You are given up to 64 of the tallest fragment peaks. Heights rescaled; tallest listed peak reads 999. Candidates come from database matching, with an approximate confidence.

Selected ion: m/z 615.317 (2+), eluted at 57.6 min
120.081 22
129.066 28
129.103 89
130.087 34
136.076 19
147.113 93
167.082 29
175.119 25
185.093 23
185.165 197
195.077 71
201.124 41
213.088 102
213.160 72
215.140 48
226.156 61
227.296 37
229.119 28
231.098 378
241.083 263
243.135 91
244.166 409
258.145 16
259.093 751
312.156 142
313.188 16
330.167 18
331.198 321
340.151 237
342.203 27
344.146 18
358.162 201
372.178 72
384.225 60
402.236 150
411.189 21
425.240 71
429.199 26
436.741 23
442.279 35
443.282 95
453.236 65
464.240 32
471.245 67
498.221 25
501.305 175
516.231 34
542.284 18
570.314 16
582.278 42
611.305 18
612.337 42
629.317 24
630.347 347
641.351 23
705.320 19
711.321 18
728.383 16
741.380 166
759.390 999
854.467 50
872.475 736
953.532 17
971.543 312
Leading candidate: EEVIEEVASPK
Conf.: 0.99
Calculated mass: 1228.6187 Da; Backbone bonds with an ion: 9 of 10; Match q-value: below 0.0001; Precursor neutral mass: 1228.619 Da
Matched peaks:
147.113,y1
244.166,y2
331.198,y3
402.236,y4
501.305,y5
630.347,y6
759.390,y7
872.475,y8
436.741,y8^2+
971.543,y9
259.093,b2
358.162,b3
471.245,b4
129.103,y1-18
130.087,y1-17
226.156,y2-18
313.188,y3-18
384.225,y4-18
612.337,y6-18
741.380,y7-18
854.467,y8-18
953.532,y9-18
542.284,y10-17^2+
241.083,b2-18
340.151,b3-18
453.236,b4-18
582.278,b5-18
711.321,b6-18
231.098,a2
330.167,a3
167.082,internal SP-18
185.093,internal SP
185.165,internal VI-28
201.124,internal EV-28
213.160,internal VI
215.140,internal IE-28
229.119,internal EV
243.135,internal IE
258.145,internal VAS
342.203,internal EVI
372.178,internal IEE
429.199,internal EEVA

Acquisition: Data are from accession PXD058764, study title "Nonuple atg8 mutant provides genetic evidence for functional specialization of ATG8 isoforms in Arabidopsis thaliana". The analysed material came from Arabidopsis thaliana. Recorded for this sample: strain: Col-0; material: seedlings, 7-day-old; extract: streptavidin pull-down of biotinylated proteins, on-bead trypsin digest. Proteins were subjected to digestion with trypsin. Instrument: Orbitrap Exploris 480 (fragmentation by HCD).